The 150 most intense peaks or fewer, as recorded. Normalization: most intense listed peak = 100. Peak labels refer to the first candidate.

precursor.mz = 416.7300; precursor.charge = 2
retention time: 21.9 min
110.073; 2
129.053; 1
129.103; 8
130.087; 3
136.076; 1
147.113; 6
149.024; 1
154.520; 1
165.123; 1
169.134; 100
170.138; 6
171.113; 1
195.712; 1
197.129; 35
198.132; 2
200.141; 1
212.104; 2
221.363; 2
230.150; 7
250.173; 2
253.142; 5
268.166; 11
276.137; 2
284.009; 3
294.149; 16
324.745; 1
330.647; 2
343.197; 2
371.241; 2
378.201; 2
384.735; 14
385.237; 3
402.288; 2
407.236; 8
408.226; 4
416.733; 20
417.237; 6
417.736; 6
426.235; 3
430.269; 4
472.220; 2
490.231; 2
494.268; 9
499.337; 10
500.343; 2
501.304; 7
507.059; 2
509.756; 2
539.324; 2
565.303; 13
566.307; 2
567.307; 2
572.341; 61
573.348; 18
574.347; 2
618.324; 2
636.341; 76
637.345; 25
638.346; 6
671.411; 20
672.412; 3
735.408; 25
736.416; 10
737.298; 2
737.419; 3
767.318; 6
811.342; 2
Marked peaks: 129.103 (y1-H2O) | 130.087 (y1-NH3) | 147.113 (y1) | 169.134 (a2) | 170.138 (a2 M+1) | 171.113 (int. VA) | 197.129 (b2) | 198.132 (b2 M+1) | 230.150 (y2-CH4SO) | 268.166 (b3) | 276.137 (y2-H2O) | 294.149 (y2) | 343.197 (int. AASI) | 384.735 (prec-CH4SO^2+) | 385.237 (prec-CH4SO^2+ M+1) | 407.236 (y3) | 408.226 (prec-NH3^2+) | 416.733 (prec^2+) | 417.237 (prec^2+ M+1) | 417.736 (prec^2+ M+2) | 426.235 (b5) | 430.269 (y4-CH4SO) | 494.268 (y4) | 501.304 (y5-CH4SO) | 539.324 (b6) | 565.303 (y5) | 566.307 (y5 M+1) | 572.341 (y6-CH4SO) | 573.348 (y6-CH4SO M+1) | 574.347 (y6-CH4SO M+2) | 618.324 (y6-H2O) | 636.341 (y6) | 637.345 (y6 M+1) | 638.346 (y6 M+2) | 671.411 (y7-CH4SO) | 672.412 (y7-CH4SO M+1) | 735.408 (y7) | 736.416 (y7 M+1) | 737.419 (y7 M+2)
Leading candidate: PVAASIM[Oxidation]K
ID confidence: 90%
Lower-ranked matches: n/a
PTMs: oxidation on M7 | Monoisotopic mass: 831.4524 Da | Precursor error: -8.4 ppm | Matched intensity: 89% | Bond coverage: 7 of 7 | Source protein: UBX domain-containing protein 6 (UBXN6, Q9BZV1) | Location: 153-160 | Species: Homo sapiens | Measured neutral mass: 831.445 Da | Order not fixed by the main ion series: none

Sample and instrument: organism=Homo sapiens. MS/MS fragmentation: HCD.